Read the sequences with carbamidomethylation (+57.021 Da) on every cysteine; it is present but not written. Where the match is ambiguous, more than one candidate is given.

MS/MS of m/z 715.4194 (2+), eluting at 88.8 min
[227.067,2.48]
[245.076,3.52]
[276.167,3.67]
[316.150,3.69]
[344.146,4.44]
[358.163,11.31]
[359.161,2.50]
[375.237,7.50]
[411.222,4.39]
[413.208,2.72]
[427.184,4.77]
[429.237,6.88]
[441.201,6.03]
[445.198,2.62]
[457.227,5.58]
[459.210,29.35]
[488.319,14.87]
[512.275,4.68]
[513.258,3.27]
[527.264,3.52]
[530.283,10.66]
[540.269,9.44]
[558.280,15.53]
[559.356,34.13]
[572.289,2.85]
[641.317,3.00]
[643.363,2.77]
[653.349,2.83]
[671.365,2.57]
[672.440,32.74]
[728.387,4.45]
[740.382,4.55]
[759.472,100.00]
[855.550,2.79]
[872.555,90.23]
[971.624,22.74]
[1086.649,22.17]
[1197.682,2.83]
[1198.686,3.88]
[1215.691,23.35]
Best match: TLEDVLSLAIVTR
Confidence: 0.99
Elemental formula: C63H112N16O21
Residues whose order the peaks leave open: T1-L2, T12-R13
Peak identities: y2+ at 276.167, y3+ at 375.237, y4+ at 488.319, y5+ at 559.356, y6+ at 672.440, y7+ at 759.472, y8+ at 872.555, y9+ at 971.624, y10+ at 1086.649, y11+ at 1215.691, b4+ at 459.210, b5+ at 558.280, b6+ at 671.365, y11-H2O+ at 1197.682, b4-H2O+ at 441.201, b5-H2O+ at 540.269, b6-H2O+ at 653.349, b7-H2O+ at 740.382, a5+ at 530.283, a6+ at 643.363, internal-ED-H2O at 227.067, internal-ED at 245.076, internal-EDV at 344.146, internal-LED at 358.163, internal-LEDV at 457.227, y11-H2O+ isotope at 1198.686

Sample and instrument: The sample was sourced from Adineta vaga. Conditions of this sample: material: whole animal soluble protein extract. The protease used was trypsin. Acquisition was done on timsTOF Pro.